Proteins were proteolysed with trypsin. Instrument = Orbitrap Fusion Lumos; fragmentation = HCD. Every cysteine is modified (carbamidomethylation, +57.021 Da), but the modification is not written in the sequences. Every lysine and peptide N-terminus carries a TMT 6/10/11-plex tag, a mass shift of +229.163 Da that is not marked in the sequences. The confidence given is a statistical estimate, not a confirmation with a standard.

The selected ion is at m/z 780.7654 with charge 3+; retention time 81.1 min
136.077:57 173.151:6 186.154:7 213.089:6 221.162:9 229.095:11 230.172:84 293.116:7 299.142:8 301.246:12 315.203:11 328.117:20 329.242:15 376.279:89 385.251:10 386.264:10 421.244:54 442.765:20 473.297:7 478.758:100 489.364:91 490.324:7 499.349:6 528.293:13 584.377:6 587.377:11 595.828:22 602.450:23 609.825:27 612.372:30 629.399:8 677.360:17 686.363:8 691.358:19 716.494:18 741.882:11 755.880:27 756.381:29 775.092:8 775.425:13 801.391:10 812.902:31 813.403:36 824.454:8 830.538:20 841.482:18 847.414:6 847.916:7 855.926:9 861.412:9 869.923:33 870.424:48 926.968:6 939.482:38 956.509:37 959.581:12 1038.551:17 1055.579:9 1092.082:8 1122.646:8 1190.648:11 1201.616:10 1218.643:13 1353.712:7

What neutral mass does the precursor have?
From (m/z − 1.00728) × 3 we get 2339.274 Da.

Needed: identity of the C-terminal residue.
K, lysine.

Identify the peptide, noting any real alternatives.
VGSRPDDVYYENNIIK 0.99

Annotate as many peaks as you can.
Imm-Y	136.077
PD internal	213.089
NN internal	229.095
intact tag	230.172
YE internal	293.116
a1	301.246
b4^2	315.203
PDD internal	328.117
b1	329.242
y1	376.279
b2	386.264
b6^2	421.244
b3	473.297
b7^2	478.758
y2	489.364
b8^2	528.293
y3	602.450
b9^2	609.825
b4-17	612.372
b4	629.399
b10^2	691.358
y4	716.494
b11^2	755.880
b11^2 iso1	756.381
parent-17^3	775.092
parent-17^3 iso1	775.425
b12^2	812.902
b12^2 iso1	813.403
b6-17	824.454
y5	830.538
b6	841.482
b13-17^2	861.412
b13^2	869.923
b13^2 iso1	870.424
b7-17	939.482
b7	956.509
y6	959.581
b8-17	1038.551
b8	1055.579
y7	1122.646
a9	1190.648
b9-17	1201.616
b9	1218.643